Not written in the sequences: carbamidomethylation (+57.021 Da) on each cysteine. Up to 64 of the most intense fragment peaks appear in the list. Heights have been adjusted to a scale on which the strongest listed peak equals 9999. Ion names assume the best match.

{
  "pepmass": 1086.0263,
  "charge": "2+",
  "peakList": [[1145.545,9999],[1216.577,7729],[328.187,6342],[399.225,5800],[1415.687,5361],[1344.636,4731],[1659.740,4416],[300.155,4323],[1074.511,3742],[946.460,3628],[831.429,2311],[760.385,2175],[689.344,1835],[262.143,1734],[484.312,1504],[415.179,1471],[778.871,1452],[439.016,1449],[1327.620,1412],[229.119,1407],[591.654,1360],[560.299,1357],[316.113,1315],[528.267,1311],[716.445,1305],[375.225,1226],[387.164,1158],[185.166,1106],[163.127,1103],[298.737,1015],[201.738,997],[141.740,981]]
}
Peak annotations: 1145.55 is y11, 1216.58 is y12, 328.19 is b3, 399.23 is b4, 1415.69 is y14, 1344.64 is y13, 1659.74 is y16, 300.16 is int. LDA, 1074.51 is y10, 946.46 is y9, 831.43 is y8, 760.39 is y7, 689.34 is y6, 262.14 is y2, 1327.62 is y13-NH3, 229.12 is int. LD, 560.30 is y5, 316.11 is int. DEA, 375.23 is y3, 185.17 is a2
Peptide call: VLDALDEAQAAQDAAENAIDK
ID confidence: high, 99%
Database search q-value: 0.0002 | Protein: Laminin subunit beta-2 (LOC113508286, A0A7E5X3R8) | Protein positions: 1590-1610 | Protein's organism: Trichoplusia ni | Neutral mass: 2170.038 Da | Order not fixed by the main ion series: V1-D3, D6-E7, N17-A18, D20-K21

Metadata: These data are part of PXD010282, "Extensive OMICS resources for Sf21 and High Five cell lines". The study's record names Spodoptera frugiperda and Trichoplusia ni. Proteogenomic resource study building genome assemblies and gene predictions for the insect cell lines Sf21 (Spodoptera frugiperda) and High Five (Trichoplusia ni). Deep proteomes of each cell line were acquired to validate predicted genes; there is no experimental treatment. Sample details: strain: High Five; material: cells; extract: tryptic peptides, high pH reversed-phase prefractionated; method: MaxQuant Andromeda peak list, HCD FTMS. The enzyme used for digestion was trypsin. These are deconvoluted peaks, so an ion of higher charge, the precursor included, can appear at its 1+ m/z.